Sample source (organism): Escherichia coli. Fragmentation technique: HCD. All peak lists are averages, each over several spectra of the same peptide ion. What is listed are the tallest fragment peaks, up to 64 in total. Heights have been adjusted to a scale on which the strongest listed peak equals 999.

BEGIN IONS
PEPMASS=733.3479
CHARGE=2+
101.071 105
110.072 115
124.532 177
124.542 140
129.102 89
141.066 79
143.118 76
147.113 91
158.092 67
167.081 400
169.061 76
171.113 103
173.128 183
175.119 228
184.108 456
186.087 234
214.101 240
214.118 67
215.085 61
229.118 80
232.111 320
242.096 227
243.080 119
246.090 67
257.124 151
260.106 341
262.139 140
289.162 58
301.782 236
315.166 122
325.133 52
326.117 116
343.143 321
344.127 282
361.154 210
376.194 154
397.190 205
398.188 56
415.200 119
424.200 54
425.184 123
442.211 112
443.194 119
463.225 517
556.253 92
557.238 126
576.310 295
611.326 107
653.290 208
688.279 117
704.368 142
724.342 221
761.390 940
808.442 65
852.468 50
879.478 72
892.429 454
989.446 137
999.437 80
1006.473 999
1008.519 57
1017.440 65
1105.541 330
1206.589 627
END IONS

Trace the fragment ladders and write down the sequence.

Neutral precursor mass: 1464.681 Da, from m/z 733.3479 at charge 2+.

For the y series, read from the C-terminus and start from water plus a proton (19.018):
y1 175.119: +156.101 = R
y2 289.162: +114.043 = N
y3 376.194: +87.032 = S
y4 463.225: +87.031 = S
y5 576.310: +113.085 = L/I
y6 704.368: +128.058 = Q
y7 761.390: +57.022 = G
y8 892.429: +131.039 = M
y9 1006.473: +114.044 = N
y10 1105.541: +99.068 = V
y11 1206.589: +101.048 = T
The last y ion falls 259.10 short of MH+, which corresponds to tentatively C + R, or M + Q, order unknown

The b series is read from the N-terminus and starts from a proton (1.007):
b2 260.106: +259.099 = tentatively C + R, or M + Q, order unknown
b3 361.154: +101.048 = T

That gives (259.099 Da)TVNMGQLSSNR; these steps do not settle the rest. Mass does not tell L from I, so L stands for either.

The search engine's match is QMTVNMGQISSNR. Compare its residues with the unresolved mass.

The gap of 259.099 is QM, calculated 259.099.
Total: 1464.681 Da calculated, 1464.681 Da from the precursor.

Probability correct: 0.99
Assignments: 175.12 y1; 289.16 y2; 376.19 y3; 463.23 y4; 576.31 y5; 704.37 y6; 761.39 y7; 892.43 y8; 1006.47 y9; 1105.54 y10; 1206.59 y11; 260.11 b2; 361.15 b3; 158.09 y1-NH3; 989.45 y9-NH3; 242.10 b2-H2O; 243.08 b2-NH3; 343.14 b3-H2O; 344.13 b3-NH3; 442.21 b4-H2O; 443.19 b4-NH3; 556.25 b5-H2O; 557.24 b5-NH3; 688.28 b6-NH3; 101.07 a1; 232.11 a2; 724.34 prec-H2O++; 186.09 int GQ; 214.12 int VN; 246.09 int NM; 315.17 int TVN